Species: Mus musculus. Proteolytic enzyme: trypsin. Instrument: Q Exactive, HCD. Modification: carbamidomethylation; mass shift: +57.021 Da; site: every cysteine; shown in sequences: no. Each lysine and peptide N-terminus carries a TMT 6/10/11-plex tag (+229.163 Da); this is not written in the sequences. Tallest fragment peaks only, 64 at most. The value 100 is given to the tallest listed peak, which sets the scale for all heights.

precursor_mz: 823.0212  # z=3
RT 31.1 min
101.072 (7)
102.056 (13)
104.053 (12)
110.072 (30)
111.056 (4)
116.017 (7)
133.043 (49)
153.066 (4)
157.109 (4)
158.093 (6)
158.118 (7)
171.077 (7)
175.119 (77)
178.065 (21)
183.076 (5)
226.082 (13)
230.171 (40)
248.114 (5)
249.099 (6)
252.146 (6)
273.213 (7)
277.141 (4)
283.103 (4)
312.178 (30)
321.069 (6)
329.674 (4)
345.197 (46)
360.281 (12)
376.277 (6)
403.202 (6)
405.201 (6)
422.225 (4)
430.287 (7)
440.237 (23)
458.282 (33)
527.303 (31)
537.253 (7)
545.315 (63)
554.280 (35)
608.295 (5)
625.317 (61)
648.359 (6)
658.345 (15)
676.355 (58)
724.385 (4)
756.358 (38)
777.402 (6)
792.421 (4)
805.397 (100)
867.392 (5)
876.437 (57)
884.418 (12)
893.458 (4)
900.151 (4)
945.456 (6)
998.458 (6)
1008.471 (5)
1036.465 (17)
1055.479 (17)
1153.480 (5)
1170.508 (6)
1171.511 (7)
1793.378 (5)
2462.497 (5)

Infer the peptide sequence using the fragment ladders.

The neutral mass calculated from the precursor m/z 823.0212 and charge 3+ is 2466.042 Da.

y ions in order from the C-terminus, measured from water plus a proton (19.018):
y1 175.119: +156.101 = R
y2 312.178: +137.059 = H
y3 440.237: +128.059 = Q
y4 554.280: +114.043 = N
y5 625.317: +71.037 = A
y6 756.358: +131.041 = M
y7 884.418: +128.060 = Q
y8 998.458: +114.040 = N
y9 1055.479: +57.021 = G
y10 1170.508: +115.029 = D
Step from the final y ion to the whole peptide (MH+): 1296.54 = residues not identified by this step

b ladder from the N-terminus, baseline proton = 1.007:
b1 345.197: +344.190 = D with the terminal +229.16
b2 458.282: +113.085 = L/I
b3 545.315: +87.033 = S
b4 676.355: +131.040 = M
b5 805.397: +129.042 = E
b6 876.437: +71.040 = A
b7 1036.465: +160.028 = C(+57.02)

b 1036.465 plus y 1170.508 differs from the neutral mass plus two protons by 261.08 = tentatively C(+57.02) + T, or M(+15.99) + N, order unknown

Sequence with mass gaps: DLSMEAC<gap 261.08>DGNQMANQHR. Each L may be isoleucine.

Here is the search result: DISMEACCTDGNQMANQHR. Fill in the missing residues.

C[+57.0215]T weighs 261.078, for the gap of 261.08.
Whole peptide: calculated 2466.035 Da, measured 2466.042.

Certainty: 99%
Assigned peaks: 175.119: y1; 312.178: y2; 440.237: y3; 554.280: y4; 625.317: y5; 756.358: y6; 884.418: y7; 998.458: y8; 1055.479: y9; 1170.508: y10; 345.197: b1; 458.282: b2; 545.315: b3; 676.355: b4; 805.397: b5; 876.437: b6; 1036.465: b7; 157.109: y1-H2O; 158.093: y1-NH3; 422.225: y3-H2O; 537.253: y4-NH3; 608.295: y5-NH3; 867.392: y7-NH3; 1153.480: y10-NH3; 527.303: b3-H2O; 658.345: b4-H2O; 430.287: a2; 648.359: a4; 777.402: a5; 1008.471: a7; 321.069: internal-CC; 101.072: imm Q; 102.056: imm E; 104.053: imm M; 110.072: imm H; 133.043: imm C(cam); 230.171: tag ion; 1171.511: y10+i